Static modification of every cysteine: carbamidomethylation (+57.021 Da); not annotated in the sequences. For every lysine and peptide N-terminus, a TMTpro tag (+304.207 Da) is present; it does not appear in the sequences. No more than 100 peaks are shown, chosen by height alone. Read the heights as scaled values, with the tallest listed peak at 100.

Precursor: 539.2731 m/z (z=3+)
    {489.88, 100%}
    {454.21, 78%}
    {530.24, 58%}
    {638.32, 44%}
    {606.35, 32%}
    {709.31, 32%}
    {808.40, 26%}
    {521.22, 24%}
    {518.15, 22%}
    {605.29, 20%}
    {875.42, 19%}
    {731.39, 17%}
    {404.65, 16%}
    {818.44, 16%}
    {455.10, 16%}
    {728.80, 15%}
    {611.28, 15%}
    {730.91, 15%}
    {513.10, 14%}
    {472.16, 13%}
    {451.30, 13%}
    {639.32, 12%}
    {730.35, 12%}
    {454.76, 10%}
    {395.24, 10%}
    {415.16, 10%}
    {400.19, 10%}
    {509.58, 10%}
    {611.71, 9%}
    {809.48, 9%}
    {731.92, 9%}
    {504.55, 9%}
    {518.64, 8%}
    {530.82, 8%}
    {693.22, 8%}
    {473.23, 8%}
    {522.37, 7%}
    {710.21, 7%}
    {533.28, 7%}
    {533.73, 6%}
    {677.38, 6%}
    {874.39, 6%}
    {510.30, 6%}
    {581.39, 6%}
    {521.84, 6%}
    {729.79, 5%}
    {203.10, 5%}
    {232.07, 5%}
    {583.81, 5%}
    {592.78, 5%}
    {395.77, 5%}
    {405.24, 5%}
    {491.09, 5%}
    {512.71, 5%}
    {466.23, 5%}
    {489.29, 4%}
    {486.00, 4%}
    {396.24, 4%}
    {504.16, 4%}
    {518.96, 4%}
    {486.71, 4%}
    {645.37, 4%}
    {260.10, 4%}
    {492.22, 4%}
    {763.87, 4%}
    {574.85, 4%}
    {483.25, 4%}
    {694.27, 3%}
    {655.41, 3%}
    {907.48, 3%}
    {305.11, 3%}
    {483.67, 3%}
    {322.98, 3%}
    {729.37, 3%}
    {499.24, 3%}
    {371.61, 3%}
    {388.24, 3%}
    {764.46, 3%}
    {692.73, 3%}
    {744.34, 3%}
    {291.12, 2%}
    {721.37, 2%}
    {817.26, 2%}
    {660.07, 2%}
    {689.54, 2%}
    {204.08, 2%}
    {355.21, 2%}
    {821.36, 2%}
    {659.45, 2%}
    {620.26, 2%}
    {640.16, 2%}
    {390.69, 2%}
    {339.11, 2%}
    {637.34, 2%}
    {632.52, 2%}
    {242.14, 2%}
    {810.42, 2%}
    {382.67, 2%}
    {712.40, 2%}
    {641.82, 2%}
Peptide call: VGDTMVAGDAYGR
Estimated confidence: 99%
Modifications: only the fixed ones | Elemental formula: C62[13C]7H111N17[15N]2O23S | Calculated mass: 1614.7996 Da | Precursor mass error: -1.3 ppm | Backbone bonds with an ion: 8 of 12 | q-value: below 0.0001 | Taxon: Streptomyces formicae
What each peak is:
232.07,y(2)
395.24,y(3)
454.21,b(6)^2
466.23,y(4)
489.88,b(7)^2
518.15,b(8)^2
521.22,y(10)^2
611.28,b(10)^2
638.32,y(6)
639.32,y(6) 13C
677.38,b(4)
709.31,y(7)
710.21,y(7) 13C
808.40,y(8) or b(5)
907.48,b(6)

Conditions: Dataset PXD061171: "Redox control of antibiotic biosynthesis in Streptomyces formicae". Sampled organism(s): Streptomyces formicae. Experimental condition: material: whole-cell biomass; medium: SFM agar; time: 5 days growth. Enzymatic digestion was performed using trypsin. Acquired on Orbitrap Eclipse with CID. Fragment m/z values are accurate only to about 0.5.